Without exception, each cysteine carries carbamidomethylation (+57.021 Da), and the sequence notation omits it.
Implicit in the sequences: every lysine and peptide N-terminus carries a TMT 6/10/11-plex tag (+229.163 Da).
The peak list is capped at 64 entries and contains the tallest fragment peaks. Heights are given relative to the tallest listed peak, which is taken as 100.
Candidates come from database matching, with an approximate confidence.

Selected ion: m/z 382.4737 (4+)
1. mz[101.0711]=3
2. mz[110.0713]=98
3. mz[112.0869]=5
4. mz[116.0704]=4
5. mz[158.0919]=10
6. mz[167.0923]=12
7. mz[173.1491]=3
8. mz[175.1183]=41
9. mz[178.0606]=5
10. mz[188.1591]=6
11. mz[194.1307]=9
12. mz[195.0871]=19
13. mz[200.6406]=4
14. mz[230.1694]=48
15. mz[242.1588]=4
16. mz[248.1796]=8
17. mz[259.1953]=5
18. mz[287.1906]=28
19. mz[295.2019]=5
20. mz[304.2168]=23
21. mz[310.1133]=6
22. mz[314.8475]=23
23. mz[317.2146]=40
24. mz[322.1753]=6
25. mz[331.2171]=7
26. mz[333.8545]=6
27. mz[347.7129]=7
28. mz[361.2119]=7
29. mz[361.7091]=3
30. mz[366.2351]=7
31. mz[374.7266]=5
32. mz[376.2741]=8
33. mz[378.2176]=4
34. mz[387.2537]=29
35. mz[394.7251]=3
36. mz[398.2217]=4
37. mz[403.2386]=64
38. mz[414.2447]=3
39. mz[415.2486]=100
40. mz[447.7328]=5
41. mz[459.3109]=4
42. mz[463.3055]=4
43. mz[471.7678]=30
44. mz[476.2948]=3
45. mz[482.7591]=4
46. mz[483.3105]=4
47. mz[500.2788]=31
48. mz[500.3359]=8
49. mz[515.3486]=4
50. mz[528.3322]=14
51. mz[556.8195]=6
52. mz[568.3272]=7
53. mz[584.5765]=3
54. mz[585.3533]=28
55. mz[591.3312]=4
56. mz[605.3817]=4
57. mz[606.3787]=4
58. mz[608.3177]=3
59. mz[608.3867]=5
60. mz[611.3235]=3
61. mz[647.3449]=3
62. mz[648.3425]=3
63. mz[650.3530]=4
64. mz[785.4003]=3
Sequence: GQLGHGDTKR
Confidence: almost certain
Formula: C59[13C]8H113N19[15N]2O19; Share of listed intensity explained: 80%; Source protein: Protein RCC2 (Rcc2, Q8BK67); Residues: 178-187; Organism: Mus musculus; Order not fixed by the main ion series: T8-K9
Annotation: imm. Q = 101.0711, imm. H = 110.0713, imm. R-NH3 = 112.0869, y1-NH3 = 158.0919, internal GH-CO = 167.0923, y1 = 175.1183, internal GH = 195.0871, intact tag = 230.1694, a1 = 259.1953, b1 = 287.1906, internal HGD = 310.1133, y6+++ = 314.8475, y3++ = 317.2146, y7+++ = 333.8545, b5++ = 361.7091, y4++ = 374.7266, prec-NH3++++ = 378.2176, a2 = 387.2537, y5-NH3++ = 394.7251, b2-NH3 = 398.2217, y5++ = 403.2386, b2 = 415.2486, b7++ = 447.7328, internal TK = 459.3109, y6++ = 471.7678, y7++ = 500.2788, a3 = 500.3359, y2-NH3 = 515.3486, b3 = 528.3322, y8++ = 556.8195, b4-NH3 = 568.3272, b4 = 585.3533

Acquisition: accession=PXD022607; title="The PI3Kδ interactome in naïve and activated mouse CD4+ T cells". Taxon: Mus musculus. Streptavidin pull-down of p110δ-AviTag or control from lysates; in-gel trypsin digestion; TMT10plex labelling; high-pH reversed-phase fractionation; nLC-MS/MS on Q Exactive Plus with HCD. Sample details: material: CD4+ T cell blasts; extract: streptavidin affinity purification; mixed: p110δ-AviTag vs control pull-down, unstimulated vs TCR-stimulated. Protein cleavage by trypsin. Spectra were acquired by HCD fragmentation; the instrument was Q Exactive Plus.